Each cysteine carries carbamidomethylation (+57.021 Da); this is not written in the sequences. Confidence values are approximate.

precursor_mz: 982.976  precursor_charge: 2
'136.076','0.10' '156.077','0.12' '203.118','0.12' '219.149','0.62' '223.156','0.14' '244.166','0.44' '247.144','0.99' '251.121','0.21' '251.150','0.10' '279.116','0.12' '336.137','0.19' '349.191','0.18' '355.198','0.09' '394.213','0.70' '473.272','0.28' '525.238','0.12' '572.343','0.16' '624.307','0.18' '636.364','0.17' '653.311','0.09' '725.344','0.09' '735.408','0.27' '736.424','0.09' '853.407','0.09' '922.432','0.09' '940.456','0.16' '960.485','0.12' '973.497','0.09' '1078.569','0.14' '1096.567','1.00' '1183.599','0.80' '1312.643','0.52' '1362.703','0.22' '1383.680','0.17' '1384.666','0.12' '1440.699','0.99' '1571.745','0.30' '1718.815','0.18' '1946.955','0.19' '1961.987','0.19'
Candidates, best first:
* FVFMGAESPTYYVTQPK (0.99)
Chemical formula: C93H133N19O26S
Monoisotopic mass: 1963.9390 Da
Bond coverage: 11 of 16
Taxon: Nematostella vectensis
Ion assignments: y2 244.166, y4 473.272, y5 572.343, y6 735.408, y9 1096.567, y10 1183.599, y11 1312.643, y12 1383.680, y13 1440.699, y14 1571.745, y15 1718.815, b2 247.144, b3 394.213, b6 653.311, y3-NH3 355.198, a2 219.149, int(FM-CO) 251.121, int(FM) 279.116, int(FMG) 336.137, int(PTYY) 525.238, int(PTYYV) 624.307, immonium Y 136.076

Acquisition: This sample is of Nematostella vectensis origin. The protein sample was treated with trypsin for digestion. Mass spectrometer: Q Exactive. Fragment peaks have been charge-reduced to 1+ wherever their charge could be determined.